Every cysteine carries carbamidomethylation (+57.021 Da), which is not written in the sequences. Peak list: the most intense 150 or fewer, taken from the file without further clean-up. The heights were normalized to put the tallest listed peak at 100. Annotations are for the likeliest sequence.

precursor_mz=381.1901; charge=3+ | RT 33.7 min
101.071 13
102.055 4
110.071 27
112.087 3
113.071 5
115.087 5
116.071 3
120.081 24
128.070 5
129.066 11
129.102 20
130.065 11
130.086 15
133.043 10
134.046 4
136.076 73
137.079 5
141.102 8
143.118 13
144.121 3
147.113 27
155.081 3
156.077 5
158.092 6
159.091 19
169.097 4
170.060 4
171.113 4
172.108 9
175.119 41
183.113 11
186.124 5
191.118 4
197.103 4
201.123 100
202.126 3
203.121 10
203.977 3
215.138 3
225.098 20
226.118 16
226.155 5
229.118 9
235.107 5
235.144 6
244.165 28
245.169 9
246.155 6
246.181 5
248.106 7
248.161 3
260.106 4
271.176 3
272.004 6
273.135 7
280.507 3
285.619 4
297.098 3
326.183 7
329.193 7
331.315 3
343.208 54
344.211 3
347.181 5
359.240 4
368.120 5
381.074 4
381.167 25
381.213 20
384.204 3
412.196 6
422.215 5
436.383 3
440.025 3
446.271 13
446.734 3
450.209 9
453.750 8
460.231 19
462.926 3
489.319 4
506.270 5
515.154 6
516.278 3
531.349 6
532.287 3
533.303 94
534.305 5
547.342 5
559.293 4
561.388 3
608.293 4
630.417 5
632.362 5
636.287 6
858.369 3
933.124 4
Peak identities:
175.119  y1 +R
246.155  y2 +A
343.208  y3 +P
172.108  y3^2
506.270  y4 +Y
225.098  b2 +SH
450.209  b4 +PQ
636.287  b5 +W
158.092  y1-NH3
326.183  y3-NH3
197.103  a2
422.215  a4
608.293  a5
412.196  internal-PQW
101.071  immonium Q
110.071  immonium H
112.087  immonium R-NH3
136.076  immonium Y
159.091  immonium W
137.079  immonium Y 13C
344.211  y3 13C
Suggested sequence: SHPQWYPAR, probability 0.98
Mods: none
Calculated mass: 1140.5465 Da
Matched intensity: 31%
Bonds covered: 6 of 8

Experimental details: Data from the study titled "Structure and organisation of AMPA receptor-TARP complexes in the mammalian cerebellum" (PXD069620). The specimen is from Sus scrofa domesticus. Native AMPA receptor complexes were purified from pig cerebellar synaptosomes with a GluA4-selective nanobody and analysed by label-free semi-quantitative proteomics to define core subunit and auxiliary subunit (TARP) composition. Triplicate purifications compared digitonin solubilisation, solubilisation with LMNG, and digitonin solubilisation after immunodepletion of GluA2. The sample: material: cerebellar synaptosome AMPA receptor complexes; treatment: GluA4 nanobody (Nb74) pull-down. Protein digestion was performed with trypsin. The peptide ions were fragmented by HCD; the mass spectrometer was Q Exactive Plus.